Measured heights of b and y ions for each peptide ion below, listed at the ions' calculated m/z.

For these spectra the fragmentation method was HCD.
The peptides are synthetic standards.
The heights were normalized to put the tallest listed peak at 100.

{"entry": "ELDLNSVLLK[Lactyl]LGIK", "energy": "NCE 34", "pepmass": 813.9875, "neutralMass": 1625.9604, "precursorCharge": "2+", "mz": [1384.841, 1269.814, 1156.730, 1042.687, 955.655, 856.587, 743.503, 672.320, 630.419, 430.302, 358.161, 317.218, 243.134, 147.113], "relInt": [15, 17, 58, 57, 36, 100, 56, 8, 68, 67, 69, 31, 12, 44], "ann": ["y12", "y11", "y10", "y9", "y8", "y7", "y6", "b6", "y5", "y4", "b3", "y3", "b2", "y1"]}

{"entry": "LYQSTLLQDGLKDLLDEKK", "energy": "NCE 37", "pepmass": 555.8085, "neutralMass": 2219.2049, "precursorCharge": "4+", "mz": [1273.700, 1158.673, 988.567, 908.507, 864.991, 860.472, 814.467, 757.925, 745.445, 706.377, 701.383, 637.354, 632.361, 593.293, 579.840, 519.277, 494.787, 405.213, 404.250, 373.226, 277.155, 275.208, 147.113], "relInt": [24, 35, 32, 19, 14, 76, 24, 100, 43, 24, 57, 81, 49, 14, 62, 73, 22, 32, 59, 11, 57, 81, 78], "ann": ["y11", "y10", "y8", "y16++", "y15++", "y7", "y14++", "y13++", "y6", "b6", "y12++", "y11++", "y5", "b5", "y10++", "y4", "y8++", "b3", "y3", "y6++", "b2", "y2", "y1"]}

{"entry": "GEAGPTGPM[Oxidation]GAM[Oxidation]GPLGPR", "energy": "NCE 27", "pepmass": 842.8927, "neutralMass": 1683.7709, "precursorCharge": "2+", "mz": [1427.677, 1413.614, 1370.656, 1356.592, 1273.603, 1172.555, 1146.455, 1115.534, 1089.434, 1018.481, 942.399, 871.445, 814.424, 749.861, 743.387, 714.342, 685.831, 667.305, 637.305, 596.352, 586.781, 570.252, 558.270, 539.330, 513.230, 509.744, 412.183, 329.193, 315.130, 272.172, 258.108, 187.071, 175.119], "relInt": [3, 2, 7, 4, 8, 44, 2, 44, 4, 4, 4, 25, 5, 54, 14, 80, 100, 1, 3, 19, 22, 15, 19, 7, 15, 1, 2, 19, 6, 7, 3, 5, 2], "ann": ["y15", "b16", "y14", "b15", "y13", "y12", "b13", "y11", "b12", "y10", "b11", "y9", "y8", "y16++", "y7", "y15++", "y14++", "b8", "y13++", "y6", "y12++", "b7", "y11++", "y5", "b6", "y10++", "b5", "y3", "b4", "y2", "b3", "b2", "y1"]}

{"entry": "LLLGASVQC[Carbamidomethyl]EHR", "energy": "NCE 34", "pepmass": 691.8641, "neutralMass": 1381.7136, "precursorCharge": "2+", "mz": [1156.553, 1043.469, 986.447, 915.410, 828.378, 729.310, 601.251, 522.238, 414.693, 312.178, 227.175, 175.119], "relInt": [18, 26, 11, 19, 11, 17, 6, 17, 5, 21, 57, 100], "ann": ["y10", "y9", "y8", "y7", "y6", "y5", "y4", "y9++", "y6++", "y2", "b2", "y1"]}

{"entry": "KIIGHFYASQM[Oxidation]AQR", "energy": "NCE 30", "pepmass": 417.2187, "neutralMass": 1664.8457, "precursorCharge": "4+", "mz": [696.419, 646.826, 573.309, 549.351, 521.250, 509.279, 465.763, 431.553, 430.245, 374.215, 348.713, 303.178, 275.179, 261.129, 242.186, 175.119], "relInt": [5, 4, 14, 11, 26, 39, 28, 5, 14, 100, 8, 39, 6, 5, 5, 53], "ann": ["b6", "b11++", "b10++", "b5", "y4", "b9++", "b8++", "b11+++", "b7++", "y3", "b6++", "y2", "b5++", "y4++", "b2", "y1"]}

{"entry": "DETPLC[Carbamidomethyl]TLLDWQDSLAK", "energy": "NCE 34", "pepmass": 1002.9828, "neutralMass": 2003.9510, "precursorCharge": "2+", "mz": [1659.841, 1562.788, 1449.704, 1289.674, 1188.626, 1075.542, 962.458, 847.431, 830.424, 817.340, 661.352, 556.261, 533.293, 443.177, 418.266, 346.124, 331.234, 245.077, 218.150, 147.113], "relInt": [23, 17, 55, 58, 53, 96, 92, 78, 14, 6, 40, 4, 43, 8, 51, 28, 21, 100, 37, 29], "ann": ["y14", "y13", "y12", "y11", "y10", "y9", "y8", "y7", "y14++", "b7", "y6", "b5", "y5", "b4", "y4", "b3", "y3", "b2", "y2", "y1"]}

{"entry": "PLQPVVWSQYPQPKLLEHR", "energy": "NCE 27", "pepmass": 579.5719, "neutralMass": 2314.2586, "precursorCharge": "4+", "mz": [1280.711, 1117.648, 1035.562, 1020.595, 907.504, 892.536, 890.978, 841.444, 820.472, 748.404, 704.888, 667.389, 659.695, 640.859, 634.392, 561.298, 559.327, 554.305, 535.324, 510.801, 499.272, 446.772, 441.220, 436.255, 427.575, 373.221, 339.203, 312.178, 211.144, 175.119], "relInt": [2, 13, 4, 2, 2, 26, 11, 54, 10, 100, 34, 5, 2, 62, 69, 10, 76, 4, 45, 2, 3, 9, 3, 11, 2, 5, 53, 15, 8, 6], "ann": ["y10", "y9", "b9", "y8", "b8", "y7", "y14++", "y13++", "b7", "y12++", "y11++", "y5", "y16+++", "y10++", "b6", "y13+++", "y9++", "y4", "b5", "y8++", "y12+++", "y7++", "y3", "b4", "y10+++", "y9+++", "b3", "y2", "b2", "y1"]}

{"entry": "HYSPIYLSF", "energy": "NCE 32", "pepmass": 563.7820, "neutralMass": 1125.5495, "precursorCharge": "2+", "mz": [874.446, 761.362, 598.298, 485.214, 388.162, 381.184, 366.202, 301.130, 253.118, 166.086], "relInt": [19, 100, 86, 4, 31, 4, 4, 43, 85, 85], "ann": ["b7", "b6", "b5", "b4", "b3", "b6++", "y3", "b2", "y2", "y1"]}

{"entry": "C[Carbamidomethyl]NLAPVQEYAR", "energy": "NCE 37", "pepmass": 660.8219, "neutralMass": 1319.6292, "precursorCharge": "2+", "mz": [1160.606, 1046.563, 933.479, 862.442, 765.389, 666.321, 538.262, 459.202, 431.725, 409.219, 388.165, 275.081, 246.156, 175.119], "relInt": [2, 15, 34, 100, 6, 9, 4, 1, 3, 9, 35, 68, 3, 12], "ann": ["y10", "y9", "y8", "y7", "y6", "y5", "y4", "b4", "y7++", "y3", "b3", "b2", "y2", "y1"]}

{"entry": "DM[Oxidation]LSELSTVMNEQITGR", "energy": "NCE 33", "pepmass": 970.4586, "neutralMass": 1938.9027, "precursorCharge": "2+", "mz": [1477.732, 1348.689, 1235.605, 1148.573, 1047.525, 948.457, 893.392, 817.416, 376.154, 263.070, 175.119], "relInt": [34, 35, 73, 27, 31, 56, 38, 28, 24, 40, 100], "ann": ["y13", "y12", "y11", "y10", "y9", "y8", "b8", "y7", "b3", "b2", "y1"]}

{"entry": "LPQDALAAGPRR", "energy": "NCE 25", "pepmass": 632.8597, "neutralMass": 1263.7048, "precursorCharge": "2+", "mz": [1090.600, 1054.575, 926.517, 811.490, 780.425, 740.453, 638.351, 627.369, 576.318, 556.331, 527.791, 525.267, 485.294, 463.762, 454.230, 406.248, 211.144, 175.119], "relInt": [28, 7, 12, 59, 5, 7, 10, 9, 76, 9, 37, 9, 8, 20, 60, 100, 7, 46], "ann": ["b11", "y10", "y9", "y8", "b8", "y7", "b6", "y6", "y11++", "y5", "y10++", "b5", "y4", "y9++", "b4", "y8++", "b2", "y1"]}

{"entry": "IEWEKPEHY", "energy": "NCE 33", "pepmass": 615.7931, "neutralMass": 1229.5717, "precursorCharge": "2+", "mz": [1117.495, 1049.505, 988.452, 912.446, 802.373, 673.330, 559.251, 558.256, 545.235, 525.256, 494.730, 448.183, 429.213, 319.140, 243.134, 182.081], "relInt": [20, 3, 66, 4, 32, 43, 17, 5, 100, 5, 33, 8, 8, 51, 47, 7], "ann": ["y8", "b8", "y7", "b7", "y6", "y5", "y8++", "b4", "y4", "b8++", "y7++", "y3", "b3", "y2", "b2", "y1"]}